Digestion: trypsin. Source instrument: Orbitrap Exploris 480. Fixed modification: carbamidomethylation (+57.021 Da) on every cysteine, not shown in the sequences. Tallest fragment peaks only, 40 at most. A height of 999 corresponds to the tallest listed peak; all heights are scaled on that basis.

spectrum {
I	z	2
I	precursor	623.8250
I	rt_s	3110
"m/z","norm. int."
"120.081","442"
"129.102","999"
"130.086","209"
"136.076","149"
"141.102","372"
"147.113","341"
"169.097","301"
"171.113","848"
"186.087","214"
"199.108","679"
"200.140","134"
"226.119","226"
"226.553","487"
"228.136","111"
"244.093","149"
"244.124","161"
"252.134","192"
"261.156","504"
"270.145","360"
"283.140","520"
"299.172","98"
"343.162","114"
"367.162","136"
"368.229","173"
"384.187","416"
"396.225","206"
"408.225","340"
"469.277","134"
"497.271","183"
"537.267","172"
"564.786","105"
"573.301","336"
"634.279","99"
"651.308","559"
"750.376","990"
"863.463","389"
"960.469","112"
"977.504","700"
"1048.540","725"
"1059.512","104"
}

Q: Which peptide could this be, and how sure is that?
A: TPANIVNEFNK, high

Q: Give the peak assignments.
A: imm(F) (120.081); y1-H2O (129.102); y1-NH3 (130.086); PA-CO internal (141.102); y1 (147.113); PA internal (169.097); a2 (171.113); AN internal (186.087); b2 (199.108); NI-CO internal (200.140); NI internal (228.136); NE internal (244.093); b3-H2O (252.134); y2 (261.156); b3 (270.145); PAN internal (283.140); ANI internal (299.172); VNE internal (343.162); b4-NH3 (367.162); b4 (384.187); PANI internal (396.225); y3 (408.225); a5 (469.277); b5 (497.271); y4 (537.267); y10-NH3++ (564.786); y10++ (573.301); y5-NH3 (634.279); y5 (651.308); y6 (750.376); y7 (863.463); y8-NH3 (960.469); y8 (977.504); y9 (1048.540)